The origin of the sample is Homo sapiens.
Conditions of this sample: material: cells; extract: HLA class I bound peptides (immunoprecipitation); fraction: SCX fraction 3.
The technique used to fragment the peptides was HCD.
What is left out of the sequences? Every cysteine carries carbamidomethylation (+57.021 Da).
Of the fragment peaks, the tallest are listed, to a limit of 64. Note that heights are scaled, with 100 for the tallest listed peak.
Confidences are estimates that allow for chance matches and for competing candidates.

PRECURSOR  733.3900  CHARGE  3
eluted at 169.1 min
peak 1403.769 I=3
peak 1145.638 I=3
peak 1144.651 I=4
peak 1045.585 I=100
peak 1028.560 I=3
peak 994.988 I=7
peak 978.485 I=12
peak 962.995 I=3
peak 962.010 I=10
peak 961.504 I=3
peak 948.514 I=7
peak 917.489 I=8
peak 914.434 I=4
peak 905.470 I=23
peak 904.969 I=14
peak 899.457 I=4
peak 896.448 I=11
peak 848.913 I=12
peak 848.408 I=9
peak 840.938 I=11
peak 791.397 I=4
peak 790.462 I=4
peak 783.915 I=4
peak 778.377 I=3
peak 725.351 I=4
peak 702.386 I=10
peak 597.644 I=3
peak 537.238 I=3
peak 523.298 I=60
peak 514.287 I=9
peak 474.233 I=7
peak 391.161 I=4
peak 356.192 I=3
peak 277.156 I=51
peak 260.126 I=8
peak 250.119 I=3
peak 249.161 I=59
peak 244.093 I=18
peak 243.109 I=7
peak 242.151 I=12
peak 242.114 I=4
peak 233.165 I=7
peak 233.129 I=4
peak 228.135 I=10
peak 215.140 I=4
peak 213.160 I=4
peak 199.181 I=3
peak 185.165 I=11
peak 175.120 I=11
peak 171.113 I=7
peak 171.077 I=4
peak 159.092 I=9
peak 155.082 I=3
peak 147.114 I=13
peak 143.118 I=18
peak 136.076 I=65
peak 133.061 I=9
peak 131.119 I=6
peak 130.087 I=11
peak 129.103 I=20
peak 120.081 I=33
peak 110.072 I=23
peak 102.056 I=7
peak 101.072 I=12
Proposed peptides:
* LYIQNYTSAVPGTCLTIRK | secure, 99%
Chemical formula: C98H160N26O29S
Calculated monoisotopic mass: 2197.1565 Da
Mass error: -3.8 ppm
Share of listed intensity explained: 69%
Bonds covered: 11 of 18
Organism: Homo sapiens
Peaks accounted for: 101.07 immonium Q; 129.10 y1-H2O; 130.09 y1-NH3; 136.08 immonium Y; 143.12 int AV-CO; 147.11 y1; 155.08 int PG; 171.11 int AV; 215.14 int LT; 242.11 int TSA-H2O; 242.15 int IQ; 243.11 int QN; 249.16 a2; 260.13 int TSA; 277.16 b2; 356.19 int IQN; 514.29 y9-H2O^2; 523.30 y9^2; 702.39 y13^2; 778.38 b6-NH3; 783.92 y14^2; 790.46 y6; 840.94 y15^2; 896.45 b7; 904.97 y16^2; 905.47 y16^2+i; 948.51 y8; 961.50 y17^2; 1028.56 y9-NH3; 1045.59 y9; 1144.65 y10; 1403.77 y13